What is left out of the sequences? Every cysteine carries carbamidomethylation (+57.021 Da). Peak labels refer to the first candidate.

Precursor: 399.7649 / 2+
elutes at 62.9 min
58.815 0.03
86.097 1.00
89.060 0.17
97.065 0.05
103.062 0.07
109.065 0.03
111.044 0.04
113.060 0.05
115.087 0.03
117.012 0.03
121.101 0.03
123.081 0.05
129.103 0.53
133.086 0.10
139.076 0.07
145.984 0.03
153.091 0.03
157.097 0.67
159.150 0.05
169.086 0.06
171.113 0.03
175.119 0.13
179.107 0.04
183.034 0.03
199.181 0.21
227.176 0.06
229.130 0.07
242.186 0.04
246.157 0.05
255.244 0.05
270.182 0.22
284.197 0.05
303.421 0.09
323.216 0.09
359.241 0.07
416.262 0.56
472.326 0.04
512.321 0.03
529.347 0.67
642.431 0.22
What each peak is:
175.119 y1 +R
246.157 y2 +A
359.241 y3 +L
472.326 y4 +L
529.347 y5 +G
642.431 y6 +L
157.097 b1 +[+43.0058]-L
270.182 b2 +L
229.130 y2-NH3
512.321 y5-NH3
129.103 a1
242.186 a2
171.113 int. LG
199.181 int. LL-CO
227.176 int. LL
284.197 int. LGL
86.097 L/I immonium
Best candidate: [+43.0058]-LLGLLAR
Probability: 85%
PTMs: carbamylation on the N-terminus | Formula: C36H67N11O9 | Theoretical neutral mass: 797.5123 Da | Error: +3.7 ppm | Explained intensity: 70% | Measured neutral mass: 797.515 Da

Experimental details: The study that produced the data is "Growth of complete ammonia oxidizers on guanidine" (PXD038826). The sample originates from Candidatus Nitrospira inopinata. Proteolysis was carried out with trypsin. The instrument in this experiment was Q Exactive HF; ions were fragmented by HCD.